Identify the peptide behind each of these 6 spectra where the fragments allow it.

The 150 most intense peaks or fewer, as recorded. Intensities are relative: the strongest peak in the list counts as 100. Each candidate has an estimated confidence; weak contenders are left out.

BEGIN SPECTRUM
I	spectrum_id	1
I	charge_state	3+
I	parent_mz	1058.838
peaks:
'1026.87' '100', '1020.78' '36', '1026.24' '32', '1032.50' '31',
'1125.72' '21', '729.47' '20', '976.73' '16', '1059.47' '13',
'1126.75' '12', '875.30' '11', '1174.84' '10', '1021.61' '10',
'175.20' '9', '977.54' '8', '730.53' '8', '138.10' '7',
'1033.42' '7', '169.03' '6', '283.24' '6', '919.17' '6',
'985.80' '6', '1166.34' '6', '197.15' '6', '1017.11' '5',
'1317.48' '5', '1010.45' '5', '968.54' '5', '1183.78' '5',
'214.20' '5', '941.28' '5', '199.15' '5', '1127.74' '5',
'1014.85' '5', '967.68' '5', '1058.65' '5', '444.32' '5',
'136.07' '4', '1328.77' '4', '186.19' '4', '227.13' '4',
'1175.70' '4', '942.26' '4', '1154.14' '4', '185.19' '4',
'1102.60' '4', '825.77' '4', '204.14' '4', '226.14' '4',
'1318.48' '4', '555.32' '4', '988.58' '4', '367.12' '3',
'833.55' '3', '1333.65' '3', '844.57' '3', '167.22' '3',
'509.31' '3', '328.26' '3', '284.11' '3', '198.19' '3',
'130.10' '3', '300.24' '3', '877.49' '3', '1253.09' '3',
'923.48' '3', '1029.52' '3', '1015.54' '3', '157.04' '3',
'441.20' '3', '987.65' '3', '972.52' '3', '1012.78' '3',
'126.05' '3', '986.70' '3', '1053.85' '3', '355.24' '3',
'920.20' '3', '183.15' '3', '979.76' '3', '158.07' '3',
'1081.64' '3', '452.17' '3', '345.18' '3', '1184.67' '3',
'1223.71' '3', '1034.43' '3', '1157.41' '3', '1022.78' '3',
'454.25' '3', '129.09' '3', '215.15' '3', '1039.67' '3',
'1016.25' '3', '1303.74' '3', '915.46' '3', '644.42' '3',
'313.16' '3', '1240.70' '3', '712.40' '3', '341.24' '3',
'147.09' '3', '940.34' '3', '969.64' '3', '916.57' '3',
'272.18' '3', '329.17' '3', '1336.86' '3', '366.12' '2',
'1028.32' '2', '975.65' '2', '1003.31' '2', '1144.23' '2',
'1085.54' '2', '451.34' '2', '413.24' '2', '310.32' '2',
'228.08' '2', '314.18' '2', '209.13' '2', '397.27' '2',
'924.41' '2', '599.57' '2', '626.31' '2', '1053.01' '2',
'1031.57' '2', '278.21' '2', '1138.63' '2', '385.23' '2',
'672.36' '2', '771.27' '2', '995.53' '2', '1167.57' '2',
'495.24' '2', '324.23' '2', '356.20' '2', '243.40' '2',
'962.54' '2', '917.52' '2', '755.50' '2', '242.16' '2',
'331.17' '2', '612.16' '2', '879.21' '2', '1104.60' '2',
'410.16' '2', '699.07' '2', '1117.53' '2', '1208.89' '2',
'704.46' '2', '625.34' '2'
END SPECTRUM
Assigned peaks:
ion	m/z
y1	175.20
y3	345.18
y4	444.32
y6	672.36
y7	729.47
y11	1125.72
y12	1240.70
y17 2+	875.30
b18-H3PO4 2+	976.73
b22-H3PO4 2+	1174.84
precursor-H3PO4 3+	1026.24
y7 M+1	730.53
y11 M+1	1126.75
What it could be:
1) RGSMNNEMLS(+79.97)PEVGPVRDPLADGVEVLGR (0.99)
Molecular formula: C129H217N40O47PS2
Taxon: Mus musculus

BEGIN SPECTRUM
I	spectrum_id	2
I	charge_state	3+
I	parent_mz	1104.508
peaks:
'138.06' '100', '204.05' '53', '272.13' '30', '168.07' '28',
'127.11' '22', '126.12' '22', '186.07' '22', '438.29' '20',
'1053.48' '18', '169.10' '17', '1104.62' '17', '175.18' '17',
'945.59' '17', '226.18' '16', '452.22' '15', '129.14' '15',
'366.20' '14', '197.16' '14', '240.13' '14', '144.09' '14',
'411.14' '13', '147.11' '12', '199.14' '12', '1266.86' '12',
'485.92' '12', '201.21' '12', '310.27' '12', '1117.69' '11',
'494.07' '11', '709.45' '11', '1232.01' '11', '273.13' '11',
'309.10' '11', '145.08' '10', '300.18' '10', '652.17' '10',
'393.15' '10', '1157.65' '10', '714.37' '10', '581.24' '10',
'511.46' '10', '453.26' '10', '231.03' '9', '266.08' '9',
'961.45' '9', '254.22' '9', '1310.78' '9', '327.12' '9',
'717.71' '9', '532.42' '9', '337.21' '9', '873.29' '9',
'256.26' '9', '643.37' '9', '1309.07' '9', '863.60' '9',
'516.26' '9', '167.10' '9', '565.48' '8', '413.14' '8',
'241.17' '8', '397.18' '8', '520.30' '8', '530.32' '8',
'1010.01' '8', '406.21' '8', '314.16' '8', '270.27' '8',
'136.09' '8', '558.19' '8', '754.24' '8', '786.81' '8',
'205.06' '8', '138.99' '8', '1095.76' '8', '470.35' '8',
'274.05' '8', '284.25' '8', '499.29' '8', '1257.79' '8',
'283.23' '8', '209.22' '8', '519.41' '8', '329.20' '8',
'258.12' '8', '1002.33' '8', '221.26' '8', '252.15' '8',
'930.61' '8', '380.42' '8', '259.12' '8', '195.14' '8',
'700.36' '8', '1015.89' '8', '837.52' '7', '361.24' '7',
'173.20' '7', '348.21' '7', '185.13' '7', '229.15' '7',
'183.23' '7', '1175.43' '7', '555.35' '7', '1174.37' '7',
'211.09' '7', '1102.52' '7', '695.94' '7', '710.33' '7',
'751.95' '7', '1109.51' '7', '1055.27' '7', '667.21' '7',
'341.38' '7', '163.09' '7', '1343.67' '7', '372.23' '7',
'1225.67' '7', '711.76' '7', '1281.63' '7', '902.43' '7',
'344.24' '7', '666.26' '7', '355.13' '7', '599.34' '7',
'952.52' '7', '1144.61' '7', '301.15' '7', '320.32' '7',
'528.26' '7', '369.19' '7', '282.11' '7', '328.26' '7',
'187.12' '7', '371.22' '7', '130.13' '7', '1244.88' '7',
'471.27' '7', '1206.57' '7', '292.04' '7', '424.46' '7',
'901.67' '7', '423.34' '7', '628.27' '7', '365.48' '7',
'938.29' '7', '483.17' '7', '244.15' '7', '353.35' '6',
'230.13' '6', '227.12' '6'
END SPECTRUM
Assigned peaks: none made
What it could be: not identified

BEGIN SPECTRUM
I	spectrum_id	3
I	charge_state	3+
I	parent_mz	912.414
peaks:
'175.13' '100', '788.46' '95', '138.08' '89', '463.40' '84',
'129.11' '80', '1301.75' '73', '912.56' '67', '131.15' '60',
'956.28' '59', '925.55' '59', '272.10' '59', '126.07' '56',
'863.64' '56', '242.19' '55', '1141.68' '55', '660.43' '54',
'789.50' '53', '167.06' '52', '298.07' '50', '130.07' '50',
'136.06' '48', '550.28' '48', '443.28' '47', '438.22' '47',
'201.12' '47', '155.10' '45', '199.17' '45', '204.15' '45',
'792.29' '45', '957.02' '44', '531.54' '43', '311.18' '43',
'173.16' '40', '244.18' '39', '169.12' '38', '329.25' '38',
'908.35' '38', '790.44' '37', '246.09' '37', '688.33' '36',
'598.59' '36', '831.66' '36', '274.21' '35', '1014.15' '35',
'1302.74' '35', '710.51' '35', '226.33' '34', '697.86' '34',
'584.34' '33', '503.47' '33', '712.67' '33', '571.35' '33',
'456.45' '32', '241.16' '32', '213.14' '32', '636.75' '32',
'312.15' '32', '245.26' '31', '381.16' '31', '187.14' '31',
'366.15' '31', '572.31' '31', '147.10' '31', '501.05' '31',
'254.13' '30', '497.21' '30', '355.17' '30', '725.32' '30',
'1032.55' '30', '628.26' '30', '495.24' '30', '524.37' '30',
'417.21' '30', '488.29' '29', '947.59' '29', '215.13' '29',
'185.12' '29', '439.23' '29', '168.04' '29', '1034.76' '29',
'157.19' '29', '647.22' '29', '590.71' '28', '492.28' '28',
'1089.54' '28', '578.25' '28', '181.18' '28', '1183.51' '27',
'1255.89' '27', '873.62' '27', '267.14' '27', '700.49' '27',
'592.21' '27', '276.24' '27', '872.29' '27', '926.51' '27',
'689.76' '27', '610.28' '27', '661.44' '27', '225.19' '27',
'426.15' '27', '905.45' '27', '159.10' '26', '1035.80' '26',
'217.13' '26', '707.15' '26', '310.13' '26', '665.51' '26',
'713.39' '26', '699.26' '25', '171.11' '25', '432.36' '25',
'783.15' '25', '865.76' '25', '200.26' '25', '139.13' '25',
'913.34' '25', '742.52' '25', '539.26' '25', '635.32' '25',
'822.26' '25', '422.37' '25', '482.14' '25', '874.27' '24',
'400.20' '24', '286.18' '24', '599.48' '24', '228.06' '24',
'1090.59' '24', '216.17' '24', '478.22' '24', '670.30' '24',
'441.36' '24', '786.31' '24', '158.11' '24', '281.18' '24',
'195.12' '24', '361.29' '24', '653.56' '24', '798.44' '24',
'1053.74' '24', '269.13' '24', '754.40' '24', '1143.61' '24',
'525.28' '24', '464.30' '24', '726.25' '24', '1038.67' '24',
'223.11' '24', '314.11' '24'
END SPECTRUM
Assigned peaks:
ion	m/z
y1	175.13
y2	274.21
y3	361.29
y3 2+	181.18
y4	432.36
y6	660.43
y7	788.46
y8	925.55
y10	1141.68
b2	242.19
b3	329.25
b4	400.20
b7	725.32
b18 2+	1038.67
y1-H2O	157.19
b2-NH3	225.19
b11-H3PO4 2+	584.34
y6 M+1	661.44
y7 M+1	789.50
y8 M+1	926.51
What it could be:
1) LQSATSHES(+79.97)MLTDLSEHQEVASVR (0.60)
2) LQSATSHESMLT(+79.97)DLSEHQEVASVR (0.15)
3) LQSATS(+79.97)HESMLTDLSEHQEVASVR (0.15)
Same sequence; the site is what is uncertain.
Taxon: Mus musculus

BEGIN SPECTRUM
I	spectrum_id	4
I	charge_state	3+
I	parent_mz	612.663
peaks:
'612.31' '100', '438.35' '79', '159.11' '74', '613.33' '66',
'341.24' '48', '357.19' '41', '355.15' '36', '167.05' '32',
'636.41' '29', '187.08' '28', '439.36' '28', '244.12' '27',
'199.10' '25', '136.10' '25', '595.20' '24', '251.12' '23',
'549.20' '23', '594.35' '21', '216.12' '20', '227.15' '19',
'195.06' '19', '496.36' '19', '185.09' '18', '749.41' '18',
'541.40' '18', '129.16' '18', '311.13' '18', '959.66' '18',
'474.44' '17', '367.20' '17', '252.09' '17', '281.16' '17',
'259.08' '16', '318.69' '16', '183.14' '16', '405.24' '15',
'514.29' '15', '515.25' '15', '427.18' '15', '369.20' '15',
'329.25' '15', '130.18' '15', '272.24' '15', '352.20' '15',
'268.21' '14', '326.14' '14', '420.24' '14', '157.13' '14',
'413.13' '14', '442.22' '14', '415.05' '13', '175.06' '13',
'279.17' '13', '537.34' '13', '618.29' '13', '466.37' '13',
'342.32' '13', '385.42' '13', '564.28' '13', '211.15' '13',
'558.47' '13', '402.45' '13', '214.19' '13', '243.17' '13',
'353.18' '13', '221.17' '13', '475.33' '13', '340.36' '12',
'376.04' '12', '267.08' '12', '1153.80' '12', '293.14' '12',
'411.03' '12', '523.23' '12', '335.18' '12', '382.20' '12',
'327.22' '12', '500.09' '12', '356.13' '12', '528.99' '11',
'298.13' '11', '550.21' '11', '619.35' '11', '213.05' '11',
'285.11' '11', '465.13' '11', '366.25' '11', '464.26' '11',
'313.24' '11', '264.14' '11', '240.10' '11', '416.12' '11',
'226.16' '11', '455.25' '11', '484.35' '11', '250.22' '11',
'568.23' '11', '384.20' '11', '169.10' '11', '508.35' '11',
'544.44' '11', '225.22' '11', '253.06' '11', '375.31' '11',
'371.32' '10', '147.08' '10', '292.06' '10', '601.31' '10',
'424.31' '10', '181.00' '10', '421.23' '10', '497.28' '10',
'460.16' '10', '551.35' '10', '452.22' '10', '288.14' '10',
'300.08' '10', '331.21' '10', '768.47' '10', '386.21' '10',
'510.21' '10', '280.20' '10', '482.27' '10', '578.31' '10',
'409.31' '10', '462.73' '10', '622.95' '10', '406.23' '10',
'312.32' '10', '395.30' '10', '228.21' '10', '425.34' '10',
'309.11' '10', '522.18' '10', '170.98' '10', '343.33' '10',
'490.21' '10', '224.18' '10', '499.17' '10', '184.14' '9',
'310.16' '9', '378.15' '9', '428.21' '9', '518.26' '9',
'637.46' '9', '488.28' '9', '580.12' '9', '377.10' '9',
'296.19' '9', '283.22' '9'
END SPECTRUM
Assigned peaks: none made
What it could be: none found

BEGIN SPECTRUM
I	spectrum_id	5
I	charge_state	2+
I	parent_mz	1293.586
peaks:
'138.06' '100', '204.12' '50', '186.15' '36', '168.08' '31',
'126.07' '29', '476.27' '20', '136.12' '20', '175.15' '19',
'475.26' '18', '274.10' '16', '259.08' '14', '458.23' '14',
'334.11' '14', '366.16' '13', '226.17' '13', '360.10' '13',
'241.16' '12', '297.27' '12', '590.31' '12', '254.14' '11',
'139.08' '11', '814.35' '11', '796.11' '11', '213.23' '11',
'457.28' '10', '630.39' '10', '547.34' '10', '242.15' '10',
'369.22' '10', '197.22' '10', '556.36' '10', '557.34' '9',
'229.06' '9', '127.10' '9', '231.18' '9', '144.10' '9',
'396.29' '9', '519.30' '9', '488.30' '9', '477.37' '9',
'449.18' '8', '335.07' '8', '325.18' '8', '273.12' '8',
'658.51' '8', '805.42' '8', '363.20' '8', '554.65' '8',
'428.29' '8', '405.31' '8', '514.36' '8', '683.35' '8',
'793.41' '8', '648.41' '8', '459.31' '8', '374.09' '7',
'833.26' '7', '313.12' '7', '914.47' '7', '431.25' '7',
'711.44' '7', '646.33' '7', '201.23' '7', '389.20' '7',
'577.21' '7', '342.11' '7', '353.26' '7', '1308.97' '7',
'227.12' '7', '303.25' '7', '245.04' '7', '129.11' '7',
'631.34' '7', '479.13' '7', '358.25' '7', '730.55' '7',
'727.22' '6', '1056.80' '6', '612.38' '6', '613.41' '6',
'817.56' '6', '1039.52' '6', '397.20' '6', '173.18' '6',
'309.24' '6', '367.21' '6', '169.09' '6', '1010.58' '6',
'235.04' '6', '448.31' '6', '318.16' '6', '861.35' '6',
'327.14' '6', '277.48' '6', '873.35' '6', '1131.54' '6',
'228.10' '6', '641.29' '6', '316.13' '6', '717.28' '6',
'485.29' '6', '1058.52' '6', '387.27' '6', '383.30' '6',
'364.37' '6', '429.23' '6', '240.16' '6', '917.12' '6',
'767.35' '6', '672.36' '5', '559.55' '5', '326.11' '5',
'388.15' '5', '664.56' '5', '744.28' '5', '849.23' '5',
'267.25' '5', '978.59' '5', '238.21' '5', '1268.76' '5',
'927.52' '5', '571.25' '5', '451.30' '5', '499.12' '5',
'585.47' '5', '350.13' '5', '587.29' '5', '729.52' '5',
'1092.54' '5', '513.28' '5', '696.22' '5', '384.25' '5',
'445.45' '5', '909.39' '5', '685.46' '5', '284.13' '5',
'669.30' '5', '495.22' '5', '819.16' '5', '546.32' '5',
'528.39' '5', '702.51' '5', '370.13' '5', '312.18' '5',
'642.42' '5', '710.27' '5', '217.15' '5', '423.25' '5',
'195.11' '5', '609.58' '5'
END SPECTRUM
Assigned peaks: none made
What it could be: not identified

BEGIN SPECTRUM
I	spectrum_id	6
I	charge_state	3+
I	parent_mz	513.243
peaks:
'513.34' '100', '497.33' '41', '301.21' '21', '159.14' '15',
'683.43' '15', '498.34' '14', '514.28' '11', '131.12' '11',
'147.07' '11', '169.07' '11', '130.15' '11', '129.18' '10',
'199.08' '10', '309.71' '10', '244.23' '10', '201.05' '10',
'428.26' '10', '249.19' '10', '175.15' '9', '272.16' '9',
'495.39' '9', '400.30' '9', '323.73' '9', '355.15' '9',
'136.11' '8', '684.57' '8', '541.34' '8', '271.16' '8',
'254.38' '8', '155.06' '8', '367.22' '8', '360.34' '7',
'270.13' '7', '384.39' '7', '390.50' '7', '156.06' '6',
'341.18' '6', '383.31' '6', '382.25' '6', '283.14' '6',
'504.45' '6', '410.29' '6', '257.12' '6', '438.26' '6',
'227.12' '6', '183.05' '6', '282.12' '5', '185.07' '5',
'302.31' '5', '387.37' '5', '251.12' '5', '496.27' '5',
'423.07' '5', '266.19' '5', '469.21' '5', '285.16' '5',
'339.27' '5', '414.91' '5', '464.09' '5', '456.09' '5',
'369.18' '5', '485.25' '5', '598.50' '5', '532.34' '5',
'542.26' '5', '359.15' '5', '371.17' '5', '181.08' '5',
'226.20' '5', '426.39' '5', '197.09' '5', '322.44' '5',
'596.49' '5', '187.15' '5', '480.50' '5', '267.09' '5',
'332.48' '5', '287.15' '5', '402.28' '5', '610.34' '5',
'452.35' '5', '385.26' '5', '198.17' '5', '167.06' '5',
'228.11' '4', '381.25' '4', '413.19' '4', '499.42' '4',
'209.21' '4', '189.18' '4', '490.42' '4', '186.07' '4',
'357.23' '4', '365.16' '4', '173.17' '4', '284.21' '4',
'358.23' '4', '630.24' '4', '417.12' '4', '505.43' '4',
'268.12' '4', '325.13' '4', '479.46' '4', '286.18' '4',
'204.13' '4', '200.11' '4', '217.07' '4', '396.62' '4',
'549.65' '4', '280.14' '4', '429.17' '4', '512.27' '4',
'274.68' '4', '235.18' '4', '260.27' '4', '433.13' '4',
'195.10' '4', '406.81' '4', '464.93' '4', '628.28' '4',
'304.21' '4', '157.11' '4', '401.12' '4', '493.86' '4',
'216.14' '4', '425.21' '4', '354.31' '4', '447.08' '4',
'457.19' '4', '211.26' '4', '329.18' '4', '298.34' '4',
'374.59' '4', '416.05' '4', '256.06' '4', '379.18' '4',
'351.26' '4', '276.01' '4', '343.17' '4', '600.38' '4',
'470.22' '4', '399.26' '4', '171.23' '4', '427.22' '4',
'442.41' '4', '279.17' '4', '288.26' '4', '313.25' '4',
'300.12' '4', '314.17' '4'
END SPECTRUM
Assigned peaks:
ion	m/z
y1	147.07
y2	244.23
y3	301.21
y4	400.30
y5	497.33
y6	596.49
y7	683.43
b2	159.14
b4	359.15
b8 2+ or b5-H2O	428.26
y11-H3PO4 2+ or b6-H2O	541.34
y5 M+1	498.34
y7 M+1	684.57
What it could be:
1) SAAESIS(+79.97)ESVPVGPK (0.45)
2) SAAES(+79.97)ISESVPVGPK (0.40)
3) SAAESISES(+79.97)VPVGPK (0.10)
Same sequence; the site is what is uncertain.
Taxon: Mus musculus

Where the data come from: The sample was prepared from Mus musculus. Instrument = Orbitrap Fusion Lumos. Expect fragment mass errors of up to 0.5 m/z.